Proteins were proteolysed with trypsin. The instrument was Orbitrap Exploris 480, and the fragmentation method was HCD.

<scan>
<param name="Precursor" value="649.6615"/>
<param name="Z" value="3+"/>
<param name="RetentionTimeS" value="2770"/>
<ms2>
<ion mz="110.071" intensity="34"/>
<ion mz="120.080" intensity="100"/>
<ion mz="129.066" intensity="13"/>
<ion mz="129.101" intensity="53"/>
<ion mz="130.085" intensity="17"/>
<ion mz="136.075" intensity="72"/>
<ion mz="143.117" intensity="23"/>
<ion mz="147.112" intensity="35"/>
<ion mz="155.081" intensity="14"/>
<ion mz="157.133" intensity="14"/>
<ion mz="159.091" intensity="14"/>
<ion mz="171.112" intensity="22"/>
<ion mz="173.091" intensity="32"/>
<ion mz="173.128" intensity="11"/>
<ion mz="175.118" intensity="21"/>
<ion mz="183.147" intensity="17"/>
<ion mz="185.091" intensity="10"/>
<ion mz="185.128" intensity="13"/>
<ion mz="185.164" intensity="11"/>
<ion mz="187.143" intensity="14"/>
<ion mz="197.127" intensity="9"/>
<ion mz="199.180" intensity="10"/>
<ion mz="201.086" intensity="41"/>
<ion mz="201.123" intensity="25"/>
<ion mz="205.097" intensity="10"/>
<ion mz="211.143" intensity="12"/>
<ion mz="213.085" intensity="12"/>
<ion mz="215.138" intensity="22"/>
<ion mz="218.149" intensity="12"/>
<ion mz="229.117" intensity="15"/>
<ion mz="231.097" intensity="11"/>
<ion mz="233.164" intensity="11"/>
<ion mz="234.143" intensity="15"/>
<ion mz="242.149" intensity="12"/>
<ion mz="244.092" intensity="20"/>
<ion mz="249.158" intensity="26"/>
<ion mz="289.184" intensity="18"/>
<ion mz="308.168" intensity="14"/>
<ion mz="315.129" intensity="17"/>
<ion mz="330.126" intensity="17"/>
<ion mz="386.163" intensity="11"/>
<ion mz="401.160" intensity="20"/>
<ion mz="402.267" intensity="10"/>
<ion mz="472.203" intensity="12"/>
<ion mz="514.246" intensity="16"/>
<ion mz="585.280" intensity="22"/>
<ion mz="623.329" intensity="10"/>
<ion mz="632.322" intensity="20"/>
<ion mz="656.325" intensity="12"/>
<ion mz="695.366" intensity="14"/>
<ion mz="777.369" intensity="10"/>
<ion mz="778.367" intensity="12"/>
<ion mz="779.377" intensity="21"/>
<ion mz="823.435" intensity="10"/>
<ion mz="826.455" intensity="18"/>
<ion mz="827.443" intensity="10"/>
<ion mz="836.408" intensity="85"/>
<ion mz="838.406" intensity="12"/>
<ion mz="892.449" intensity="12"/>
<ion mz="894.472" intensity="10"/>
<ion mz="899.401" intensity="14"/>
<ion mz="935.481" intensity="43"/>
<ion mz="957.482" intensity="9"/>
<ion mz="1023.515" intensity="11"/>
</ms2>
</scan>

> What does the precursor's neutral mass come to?
1945.963 Da, where the mass equals 3 times (m/z − 1.00728).

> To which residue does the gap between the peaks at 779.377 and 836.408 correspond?
The step is 57.031; glycine (G) has residue mass 57.021 and matches it.

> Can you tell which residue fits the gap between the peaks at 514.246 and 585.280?
The step is 71.034; alanine (A) has residue mass 71.037 and matches it.

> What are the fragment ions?
120.08: imm. F; 836.41: y8; 129.10: y1-H2O; 935.48: y9; 201.09: b2; 147.11: y1; 173.09: a2; 201.12: y2-NH3; 585.28: b6; 779.38: y7; 401.16: b4; 244.09: internal-GAD; 632.32: y6; 289.18: y3; 130.09: y1-NH3; 315.13: internal-AGAD; 330.13: b3; 514.25: b5; 229.12: internal-DI; 899.40: b10; 157.13: internal-AL-CO; 185.13: internal-AL; 129.07: internal-AG; 656.33: b7; 218.15: y2; 205.10: internal-GF; 402.27: y4

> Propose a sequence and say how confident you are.
AEEALAAGADIVGFDDLAAK - firm, 99%

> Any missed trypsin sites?
The peptide contains none.

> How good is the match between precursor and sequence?
The theoretical value, m/z 649.6617, yields a relative error of -0.3 ppm.

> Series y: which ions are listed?
y1, y2, y3, y4, y6, y7, y8 and y9.

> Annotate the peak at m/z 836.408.
m/z 836.408 = y8; the last 8 residues (GFDDLAAK), charge 1+.